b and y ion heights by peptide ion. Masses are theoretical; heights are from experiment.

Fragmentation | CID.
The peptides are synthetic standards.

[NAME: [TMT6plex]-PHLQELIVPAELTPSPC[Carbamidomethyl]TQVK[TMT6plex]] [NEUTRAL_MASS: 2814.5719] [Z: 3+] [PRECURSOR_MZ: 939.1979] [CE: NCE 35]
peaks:
353.2159  2 "b4 2+"
376.2757  7 "y1"
417.7372  6 "b5 2+"
464.2819  2 "b2"
474.2792  15 "b6 2+"
475.3441  4 "y2"
481.2705  8 "y6 2+"
524.7866  1 "y7 2+"
530.8213  16 "b7 2+"
573.3129  17 "y8 2+"
577.3660  2 "b3"
580.3555  15 "b8 2+"
603.4027  3 "y3"
623.8368  8 "y9 2+"
664.4004  2 "b10 2+"
680.3788  2 "y10 2+"
704.4504  5 "y4"
705.4245  2 "b4"
728.9217  21 "b11 2+"
744.9001  1 "y11 2+"
785.4637  27 "b12 2+"
828.9451  27 "y13 2+"
834.4671  2 "b5"
835.9875  75 "b13 2+"
864.4811  3 "y5"
878.4792  6 "y14 2+"
884.5140  4 "b14 2+"
928.0300  3 "b15 2+"
947.5512  3 "b6"
961.5338  14 "y6"
1048.5658  7 "y7"
1056.5717  1 "b17 2+"
1060.6353  15 "b7"
1107.0955  1 "b18 2+"
1145.6187  100 "y8"
1159.7036  73 "b8"
1171.1248  2 "b19 2+"
1220.6591  9 "b20 2+"
1245.1854  1 "y20 2+"
1246.6663  15 "y9"
1327.7936  2 "b10"
1359.7504  4 "y10"
1456.8362  2 "b11"
1569.9202  2 "b12"
1656.8828  5 "y13"
1670.9679  8 "b13"

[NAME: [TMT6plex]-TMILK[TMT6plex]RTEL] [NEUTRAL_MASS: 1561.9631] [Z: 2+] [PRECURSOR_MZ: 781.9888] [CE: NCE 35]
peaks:
331.2179  7 "b1"
462.2584  9 "b2"
494.8213  1 "y6 2+"
518.2933  5 "y4"
523.3458  5 "b5 2+"
551.3633  6 "y7 2+"
575.3424  9 "b3"
601.3964  22 "b6 2+"
616.8835  8 "y8 2+"
651.9202  11 "b7 2+"
688.4265  8 "b4"
716.4415  100 "b8 2+"
875.5512  10 "y5"
988.6353  14 "y6"
1045.6844  5 "b5"
1101.7194  10 "y7"
1232.7598  11 "y8"

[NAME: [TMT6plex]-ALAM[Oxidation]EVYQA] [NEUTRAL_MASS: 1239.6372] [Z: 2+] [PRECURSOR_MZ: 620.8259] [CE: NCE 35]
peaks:
218.1135  6 "y2"
381.1768  21 "y3"
414.2914  1 "b2"
480.2453  2 "y4"
485.3285  2 "b3"
609.2878  1 "y5"
632.3639  3 "b4"
756.3232  1 "y6"
761.4065  10 "b5"
860.4749  100 "b6"
1023.5382  33 "b7"

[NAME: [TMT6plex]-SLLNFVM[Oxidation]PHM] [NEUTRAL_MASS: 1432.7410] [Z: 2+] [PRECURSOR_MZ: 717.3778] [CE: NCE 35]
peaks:
287.1172  15 "y2"
384.1700  42 "y3"
430.2863  6 "b2"
531.2054  6 "y4"
543.3704  9 "b3"
630.2738  6 "y5"
642.8522  39 "b9 2+"
657.4133  15 "b4"
777.3422  3 "y6"
804.4817  21 "b5"
891.3851  6 "y7"
903.5501  52 "b6"
1050.5856  100 "b7"

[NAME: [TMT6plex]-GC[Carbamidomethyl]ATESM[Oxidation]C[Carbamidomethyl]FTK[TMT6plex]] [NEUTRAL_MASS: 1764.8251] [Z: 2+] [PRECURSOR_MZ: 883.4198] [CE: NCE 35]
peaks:
287.1917  5 "b1"
376.2757  58 "y1"
447.2223  22 "b2"
466.2326  3 "y5 2+"
477.3234  28 "y2"
509.7486  3 "y6 2+"
518.2595  35 "b3"
574.2699  2 "y7 2+"
619.3071  33 "b4"
624.3918  23 "y3"
660.3123  5 "y9 2+"
740.3276  7 "y10 2+"
748.3497  100 "b5"
784.4225  40 "y4"
835.3817  48 "b6"
931.4579  10 "y5"
982.4171  12 "b7"
1018.4899  59 "y6"
1142.4478  9 "b8"
1147.5325  21 "y7"
1248.5802  18 "y8"
1289.5162  13 "b9"
1319.6173  7 "y9"
1390.5638  27 "b10"
1479.6479  4 "y10"

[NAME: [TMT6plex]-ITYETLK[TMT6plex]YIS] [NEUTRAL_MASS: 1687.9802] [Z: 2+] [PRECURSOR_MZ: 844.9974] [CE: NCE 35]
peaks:
343.2543  9 "b1"
444.3019  5 "b2"
607.3653  3 "b3"
654.4024  50 "b7 2+"
736.4079  100 "b4"
739.4551  8 "y4"
792.4761  99 "b9 2+"
837.4556  11 "b5"
852.5392  3 "y5"
950.5396  5 "b6"
953.5869  9 "y6"
1082.6295  6 "y7"
1245.6929  6 "y8"
1346.7405  17 "y9"

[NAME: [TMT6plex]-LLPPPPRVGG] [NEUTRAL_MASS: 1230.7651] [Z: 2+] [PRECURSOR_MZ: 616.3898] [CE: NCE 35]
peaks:
343.2543  33 "b1"
456.3383  66 "b2"
500.8289  6 "b7 2+"
550.3631  1 "b8 2+"
553.3911  3 "b3"
578.8738  4 "b9 2+"
582.3358  3 "y6"
679.3886  6 "y7"
776.4413  100 "y8"
889.5254  18 "y9"

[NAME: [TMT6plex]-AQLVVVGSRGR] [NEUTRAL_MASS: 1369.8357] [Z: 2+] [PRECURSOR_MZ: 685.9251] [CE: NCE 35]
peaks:
232.1404  6 "y2"
301.2073  22 "b1"
388.2415  3 "y3"
415.2538  6 "y8 2+"
429.2659  28 "b2"
471.7958  6 "y9 2+"
475.2736  9 "y4"
532.2950  16 "y5"
535.8251  9 "y10 2+"
542.3500  34 "b3"
570.3585  38 "b9 2+"
598.8693  47 "b10 2+"
631.3634  19 "y6"
641.4184  100 "b4"
730.4318  22 "y7"
740.4868  50 "b5"
829.5002  16 "y8"
839.5552  44 "b6"
896.5767  12 "b7"
942.5844  12 "y9"
983.6087  6 "b8"
1070.6429  12 "y10"
1139.7098  9 "b9"
1196.7313  19 "b10"

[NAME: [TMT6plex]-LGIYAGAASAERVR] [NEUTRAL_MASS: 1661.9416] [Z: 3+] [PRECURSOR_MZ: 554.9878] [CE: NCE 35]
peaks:
175.1190  21 "y1"
215.6479  36 "y3 2+"
274.1874  13 "y2"
315.6877  13 "y5 2+"
343.2543  15 "b1"
359.2037  13 "y6 2+"
394.7223  15 "y7 2+"
400.2757  15 "b2"
430.2885  17 "y3"
458.7516  13 "y9 2+"
494.2701  13 "y10 2+"
513.3598  70 "b3"
559.3311  2 "y4"
575.8018  21 "y11 2+"
630.3682  15 "y5"
632.3439  15 "y12 2+"
660.8546  100 "y13 2+"
676.4232  83 "b4"
695.3880  79 "b12 2+"
717.4002  74 "y6"
744.9222  100 "b13 2+"
747.4603  30 "b5"
788.4373  13 "y7"
804.4817  74 "b6"
859.4744  2 "y8"
875.5188  34 "b7"
916.4959  9 "y9"
946.5559  11 "b8"
987.5330  2 "y10"
1033.5880  2 "b9"
1233.6677  15 "b11"

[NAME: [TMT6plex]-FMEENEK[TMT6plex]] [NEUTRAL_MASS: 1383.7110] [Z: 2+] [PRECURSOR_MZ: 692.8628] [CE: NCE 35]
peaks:
376.2757  73 "y1"
377.2386  70 "b1"
505.3183  23 "y2"
508.2791  40 "b2"
619.3613  70 "y3"
637.3217  78 "b3"
748.4039  68 "y4"
766.3643  57 "b4"
877.4465  56 "y5"
880.4072  26 "b5"
1008.4869  100 "y6"
1009.4498  95 "b6"

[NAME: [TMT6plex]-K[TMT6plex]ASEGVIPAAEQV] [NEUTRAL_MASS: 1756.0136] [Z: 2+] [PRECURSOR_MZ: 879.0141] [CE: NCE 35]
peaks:
515.8185  15 "b6 2+"
572.3605  39 "b7 2+"
587.4281  4 "b1"
614.3144  47 "y6"
620.8869  4 "b8 2+"
656.4055  13 "b9 2+"
658.4652  3 "b2"
691.9240  11 "b10 2+"
727.3985  9 "y7"
745.4973  3 "b3"
756.4453  34 "b11 2+"
820.4746  25 "b12 2+"
931.5613  3 "b5"
1030.6298  33 "b6"
1099.5630  1 "y11"
1143.7137  100 "b7"
1311.8037  5 "b9"
1382.8408  5 "b10"
1511.8834  6 "b11"

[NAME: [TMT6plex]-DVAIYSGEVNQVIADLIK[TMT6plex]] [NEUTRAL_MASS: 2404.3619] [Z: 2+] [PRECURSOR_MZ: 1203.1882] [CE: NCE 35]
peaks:
345.1971  17 "b1"
376.2757  42 "y1"
444.2656  35 "b2"
489.3598  15 "y2"
515.3027  66 "b3"
602.4438  82 "y3"
628.3867  83 "b4"
671.4188  6 "y10 2+"
717.4708  28 "y4"
735.9401  2 "y11 2+"
764.4508  13 "y12 2+"
788.5079  40 "y5"
791.4501  42 "b5"
878.4821  38 "b6"
889.4985  3 "y14 2+"
901.5920  50 "y6"
935.5035  16 "b7"
946.0405  4 "y15 2+"
981.5591  3 "y16 2+"
1000.6604  15 "y7"
1031.0933  5 "y17 2+"
1064.5461  46 "b8"
1128.7190  100 "y8"
1163.6146  47 "b9"
1242.7620  38 "y9"
1277.6575  9 "b10"
1341.8303  15 "y10"
1405.7161  20 "b11"
1470.8729  9 "y11"
1504.7845  25 "b12"
1527.8944  23 "y12"
1614.9264  41 "y13"
1617.8685  18 "b13"
1688.9056  5 "b14"
1777.9897  29 "y14"
1803.9326  21 "b15"
1891.0739  8 "y15"
1917.0167  4 "b16"
1962.1110  8 "y16"